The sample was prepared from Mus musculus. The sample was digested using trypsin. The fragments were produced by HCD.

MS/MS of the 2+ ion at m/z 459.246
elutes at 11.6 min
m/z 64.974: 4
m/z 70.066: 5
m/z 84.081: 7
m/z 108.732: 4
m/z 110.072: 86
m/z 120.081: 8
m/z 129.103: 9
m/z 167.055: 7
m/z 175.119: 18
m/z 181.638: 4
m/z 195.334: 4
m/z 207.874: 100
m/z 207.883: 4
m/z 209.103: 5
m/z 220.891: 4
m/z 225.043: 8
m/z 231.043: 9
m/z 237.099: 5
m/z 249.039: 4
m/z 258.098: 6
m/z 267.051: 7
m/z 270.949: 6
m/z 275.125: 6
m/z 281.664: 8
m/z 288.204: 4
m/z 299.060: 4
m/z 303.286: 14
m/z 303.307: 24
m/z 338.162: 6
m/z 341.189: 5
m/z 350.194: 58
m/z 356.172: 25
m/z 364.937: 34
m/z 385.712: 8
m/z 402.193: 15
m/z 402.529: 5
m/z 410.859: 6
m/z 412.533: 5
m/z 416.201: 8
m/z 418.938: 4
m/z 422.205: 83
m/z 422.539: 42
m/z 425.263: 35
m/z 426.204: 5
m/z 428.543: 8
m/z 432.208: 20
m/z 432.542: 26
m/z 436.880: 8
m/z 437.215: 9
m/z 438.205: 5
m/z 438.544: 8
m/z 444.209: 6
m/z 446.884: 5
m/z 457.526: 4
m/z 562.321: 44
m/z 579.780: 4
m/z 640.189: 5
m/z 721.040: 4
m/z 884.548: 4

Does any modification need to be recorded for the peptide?
Nope.

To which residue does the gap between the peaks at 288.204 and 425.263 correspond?
The spacing of 137.059 matches histidine (H), whose residue mass is 137.059.

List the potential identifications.
FAHHHLR (99%)

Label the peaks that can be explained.
110.07: immonium H, 350.19: y5++, 562.32: y4, 425.26: y3, 356.17: b3, 175.12: y1, 385.71: y6++, 120.08: immonium F, 281.66: y4++, 338.16: b3-H2O, 288.20: y2